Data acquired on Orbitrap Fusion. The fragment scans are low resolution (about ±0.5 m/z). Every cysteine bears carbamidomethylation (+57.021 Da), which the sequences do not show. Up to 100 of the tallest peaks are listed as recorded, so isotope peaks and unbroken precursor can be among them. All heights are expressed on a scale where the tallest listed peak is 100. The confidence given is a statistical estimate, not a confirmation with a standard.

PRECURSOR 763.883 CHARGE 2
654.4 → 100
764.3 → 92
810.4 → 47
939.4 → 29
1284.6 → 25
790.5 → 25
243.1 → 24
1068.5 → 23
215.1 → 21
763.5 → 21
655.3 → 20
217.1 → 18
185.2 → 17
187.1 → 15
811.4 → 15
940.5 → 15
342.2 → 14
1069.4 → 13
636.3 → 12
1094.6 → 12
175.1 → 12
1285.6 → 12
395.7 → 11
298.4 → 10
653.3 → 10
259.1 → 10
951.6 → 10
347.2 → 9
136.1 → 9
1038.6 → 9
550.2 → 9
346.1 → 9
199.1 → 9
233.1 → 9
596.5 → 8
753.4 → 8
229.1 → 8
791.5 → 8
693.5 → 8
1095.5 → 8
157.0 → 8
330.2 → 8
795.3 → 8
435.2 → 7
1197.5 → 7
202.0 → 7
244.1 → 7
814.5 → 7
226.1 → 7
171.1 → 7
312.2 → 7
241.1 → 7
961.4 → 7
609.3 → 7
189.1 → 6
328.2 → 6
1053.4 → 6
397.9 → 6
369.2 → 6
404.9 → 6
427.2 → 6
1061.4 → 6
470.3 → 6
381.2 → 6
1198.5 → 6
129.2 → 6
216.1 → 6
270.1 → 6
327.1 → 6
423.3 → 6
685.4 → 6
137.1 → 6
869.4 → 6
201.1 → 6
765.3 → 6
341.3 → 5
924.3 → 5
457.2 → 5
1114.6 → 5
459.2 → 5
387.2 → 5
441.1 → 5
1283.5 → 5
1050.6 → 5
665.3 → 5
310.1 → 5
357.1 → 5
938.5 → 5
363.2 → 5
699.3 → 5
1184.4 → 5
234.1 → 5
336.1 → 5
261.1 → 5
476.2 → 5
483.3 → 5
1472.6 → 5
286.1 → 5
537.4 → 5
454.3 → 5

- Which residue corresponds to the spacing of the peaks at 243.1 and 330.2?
  A residue mass of 87.0, that of serine (S), matches the observed gap of 87.1.

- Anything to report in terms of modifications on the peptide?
  Yes, the peptide has a heavy SILAC label on R14.

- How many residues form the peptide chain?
  It has 14 residues.

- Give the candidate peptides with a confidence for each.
  LESEEEGVPSTAIR[+10.0083]
Confidence: 99%
Also possible: -

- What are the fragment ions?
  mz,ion
185.2,y1
215.1,a2
243.1,b2
312.2,b3-H2O
330.2,b3
369.2,y3
441.1,b4-H2O
459.2,b4
470.3,y4
636.3,y6-H2O
654.4,y6
655.3,y6 iso1
699.3,b6-H2O
753.4,y7
810.4,y8
811.4,y8 iso1
939.4,y9
940.5,y9 iso1
1050.6,y10-H2O
1068.5,y10
1069.4,y10 iso1
1197.5,y11
1198.5,y11 iso1
1284.6,y12
1285.6,y12 iso1

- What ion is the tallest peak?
  Peak at m/z 654.4, assigned y6: the last 6 residues (PSTAIR), charge 1+.

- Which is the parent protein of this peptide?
  Cyclin-dependent kinase 1 (CDK1, P06493), residues 37 to 50.

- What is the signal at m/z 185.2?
  The annotation at m/z 185.2 is y1, which stands for the last residue (R), charge 1+.

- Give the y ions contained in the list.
  y1, y3, y4, y6, y7, y8, y9, y10, y11 and y12.